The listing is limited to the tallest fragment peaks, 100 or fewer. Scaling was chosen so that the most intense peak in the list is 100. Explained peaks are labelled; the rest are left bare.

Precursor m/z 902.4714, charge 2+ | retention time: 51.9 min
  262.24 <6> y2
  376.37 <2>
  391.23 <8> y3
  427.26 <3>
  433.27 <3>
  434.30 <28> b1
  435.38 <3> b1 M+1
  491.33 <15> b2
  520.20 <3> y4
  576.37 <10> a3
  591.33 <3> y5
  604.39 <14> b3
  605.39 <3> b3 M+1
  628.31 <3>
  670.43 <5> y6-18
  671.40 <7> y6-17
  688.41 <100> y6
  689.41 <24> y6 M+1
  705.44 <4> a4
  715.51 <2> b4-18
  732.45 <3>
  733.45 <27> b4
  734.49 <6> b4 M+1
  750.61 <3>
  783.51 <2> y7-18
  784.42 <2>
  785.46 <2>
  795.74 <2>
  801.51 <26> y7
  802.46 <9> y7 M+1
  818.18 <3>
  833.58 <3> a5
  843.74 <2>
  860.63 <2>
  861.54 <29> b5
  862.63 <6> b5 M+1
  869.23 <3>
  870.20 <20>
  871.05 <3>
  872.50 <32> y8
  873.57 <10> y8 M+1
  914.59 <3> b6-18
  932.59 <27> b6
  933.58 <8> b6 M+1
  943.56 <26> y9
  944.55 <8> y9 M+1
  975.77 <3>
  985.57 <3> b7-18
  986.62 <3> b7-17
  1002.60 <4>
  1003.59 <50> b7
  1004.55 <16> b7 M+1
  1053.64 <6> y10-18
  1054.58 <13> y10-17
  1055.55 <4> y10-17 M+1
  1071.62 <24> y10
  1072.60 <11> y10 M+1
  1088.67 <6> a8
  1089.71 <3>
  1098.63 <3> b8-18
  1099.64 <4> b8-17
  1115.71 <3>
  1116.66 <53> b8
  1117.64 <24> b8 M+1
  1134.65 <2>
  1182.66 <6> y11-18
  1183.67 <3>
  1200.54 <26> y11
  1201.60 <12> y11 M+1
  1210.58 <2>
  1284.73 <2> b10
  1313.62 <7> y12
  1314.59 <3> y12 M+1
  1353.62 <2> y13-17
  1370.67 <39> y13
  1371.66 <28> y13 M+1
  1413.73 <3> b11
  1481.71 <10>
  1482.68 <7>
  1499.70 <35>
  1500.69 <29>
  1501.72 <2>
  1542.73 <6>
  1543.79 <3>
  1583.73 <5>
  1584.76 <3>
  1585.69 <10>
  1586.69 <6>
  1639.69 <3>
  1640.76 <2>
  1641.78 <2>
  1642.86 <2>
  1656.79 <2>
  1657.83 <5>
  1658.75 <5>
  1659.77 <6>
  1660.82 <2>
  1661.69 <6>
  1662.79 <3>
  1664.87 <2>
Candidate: (+304.21)-EGLEQAALPAEESR
Probability correct: 0.99
Mods: an iTRAQ 8-plex tag on the N-terminus
Bonds covered: 12 of 13
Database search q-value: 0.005
Protein: Thioredoxin-related transmembrane protein 4 (Tmx4, G3V912)
Measured neutral mass: 1802.928 Da
Cleavage: one end was not made by the enzyme
Order not shown by the fragments: S13-R14

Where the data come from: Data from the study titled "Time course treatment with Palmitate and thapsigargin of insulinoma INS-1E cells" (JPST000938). Species sampled: Rattus rattus. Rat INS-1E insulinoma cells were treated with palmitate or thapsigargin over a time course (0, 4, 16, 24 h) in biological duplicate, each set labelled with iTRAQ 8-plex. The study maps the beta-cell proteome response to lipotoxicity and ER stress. The sample: material: INS-1E insulinoma cells; strain: INS-1E. The protease here was trypsin. How were the spectra acquired? On LTQ Orbitrap Velos, using CID. Expect fragment mass errors of up to 0.5 m/z.